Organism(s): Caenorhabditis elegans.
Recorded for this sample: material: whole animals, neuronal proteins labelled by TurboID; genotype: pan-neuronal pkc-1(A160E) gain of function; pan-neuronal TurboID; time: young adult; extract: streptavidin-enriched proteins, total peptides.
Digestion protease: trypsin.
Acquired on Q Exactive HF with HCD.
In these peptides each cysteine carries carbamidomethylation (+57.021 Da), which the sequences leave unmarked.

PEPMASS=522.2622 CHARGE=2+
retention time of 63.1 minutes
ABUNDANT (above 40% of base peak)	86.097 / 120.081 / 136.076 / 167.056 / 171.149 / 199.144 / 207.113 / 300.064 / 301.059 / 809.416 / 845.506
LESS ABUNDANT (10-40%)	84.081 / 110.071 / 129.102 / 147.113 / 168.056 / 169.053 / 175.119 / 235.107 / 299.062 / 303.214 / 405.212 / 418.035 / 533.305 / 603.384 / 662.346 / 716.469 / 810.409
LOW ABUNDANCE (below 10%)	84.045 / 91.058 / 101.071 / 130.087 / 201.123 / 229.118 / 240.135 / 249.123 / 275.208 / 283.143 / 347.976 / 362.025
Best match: AYFETEKR
Est. probability: 0.98
Chemical formula: C47H70N12O15
Error: +1.4 ppm
Explained intensity: 41%
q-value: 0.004
From protein: Tr-type G domain-containing protein (erfa-3, O45622)
Position in protein: 180-187
Species: Caenorhabditis elegans
Observed mass: 1042.510 Da
Identified fragments:
175.12  y(1)
303.21  y(2)
533.31  y(4)
662.35  y(5)
809.42  y(6)
405.21  y(6)++
235.11  b(2)
207.11  a(2)
84.05  immonium E-H2O
84.08  immonium K-NH3
120.08  immonium F
136.08  immonium Y